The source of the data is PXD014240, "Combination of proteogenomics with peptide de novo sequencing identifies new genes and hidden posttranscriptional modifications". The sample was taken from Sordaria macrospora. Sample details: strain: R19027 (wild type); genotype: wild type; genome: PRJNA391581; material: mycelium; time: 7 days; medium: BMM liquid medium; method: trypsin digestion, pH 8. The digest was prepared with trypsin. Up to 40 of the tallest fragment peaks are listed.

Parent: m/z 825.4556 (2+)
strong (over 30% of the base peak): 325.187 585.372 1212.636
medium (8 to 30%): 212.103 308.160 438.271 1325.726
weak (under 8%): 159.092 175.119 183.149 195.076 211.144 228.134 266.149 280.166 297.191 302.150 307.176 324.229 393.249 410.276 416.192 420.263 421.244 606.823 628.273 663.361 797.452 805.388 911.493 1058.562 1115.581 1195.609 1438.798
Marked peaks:
y1+: 175.12
internal PI-CO: 183.15
b2-NH3+: 195.08
internal PI: 211.14
b2+: 212.10
a3+: 297.19
internal PGF: 302.15
b3-H2O+: 307.18
b3-NH3+: 308.16
internal PIL: 324.23
b3+: 325.19
a4+: 410.28
internal PGFN: 416.19
b4-H2O+: 420.26
b4-NH3+: 421.24
b4+: 438.27
y5+: 585.37
y11++: 606.82
internal PGFNPD: 628.27
y12++: 663.36
y7+: 797.45
y8+: 911.49
y9+: 1058.56
y10+: 1115.58
y11-NH3+: 1195.61
y11+: 1212.64
y12+: 1325.73
y13+: 1438.80
Call: NPILPGFNPDPSILR
Confidence: secure, 99%
Other contenders: nothing close
Calculated mass: 1648.8937 Da
Precursor mass error: +1.8 ppm
Matched intensity: 97%
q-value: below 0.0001
Protein: Beta-xylosidase C-terminal Concanavalin A-like domain-containing protein (SMACR_07274, A0A8S8ZNQ9)
Protein's organism: Sordaria macrospora
Observed mass: 1648.897 Da
Residues the ladder does not order: N1-P2, P9-D10, P11-L14